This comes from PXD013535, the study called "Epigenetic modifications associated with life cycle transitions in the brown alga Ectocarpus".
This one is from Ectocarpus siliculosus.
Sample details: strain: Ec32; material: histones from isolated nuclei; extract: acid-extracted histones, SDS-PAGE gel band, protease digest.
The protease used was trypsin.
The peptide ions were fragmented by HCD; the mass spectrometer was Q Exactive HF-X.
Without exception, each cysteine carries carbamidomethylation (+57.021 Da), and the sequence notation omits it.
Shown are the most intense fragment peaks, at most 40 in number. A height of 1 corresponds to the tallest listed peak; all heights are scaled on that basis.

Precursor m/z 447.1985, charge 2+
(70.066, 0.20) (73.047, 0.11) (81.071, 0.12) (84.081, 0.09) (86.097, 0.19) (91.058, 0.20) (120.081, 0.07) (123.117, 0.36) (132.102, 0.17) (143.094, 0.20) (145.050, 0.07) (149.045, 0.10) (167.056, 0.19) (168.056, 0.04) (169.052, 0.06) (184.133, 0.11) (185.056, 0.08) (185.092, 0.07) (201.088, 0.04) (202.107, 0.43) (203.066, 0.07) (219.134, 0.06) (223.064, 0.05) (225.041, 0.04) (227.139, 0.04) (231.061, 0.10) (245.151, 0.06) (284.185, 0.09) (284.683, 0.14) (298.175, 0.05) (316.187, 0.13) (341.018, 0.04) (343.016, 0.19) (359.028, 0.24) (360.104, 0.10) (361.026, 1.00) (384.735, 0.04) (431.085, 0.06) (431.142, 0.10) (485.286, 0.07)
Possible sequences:
- DDEAFPSL, very strong
Chemical formula: C39H56N8O16
Calculated mass: 892.3814 Da
Error: +1.1 ppm
Share of listed intensity explained: 22%
Backbone bonds with an ion: 6 of 7
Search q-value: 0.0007
Source protein: Hyaluronan/mRNA-binding protein domain-containing protein (Esi_0378_0023, D7FZM3)
Residues: 481-488
Precursor neutral mass: 892.382 Da
Assigned peaks: immonium P 70.066; immonium L/I 86.097; immonium F 120.081; y1 132.102; a2 203.066; y2 219.134; b2 231.061; y3-H2O 298.175; y3 316.187; b3 360.104; b4 431.142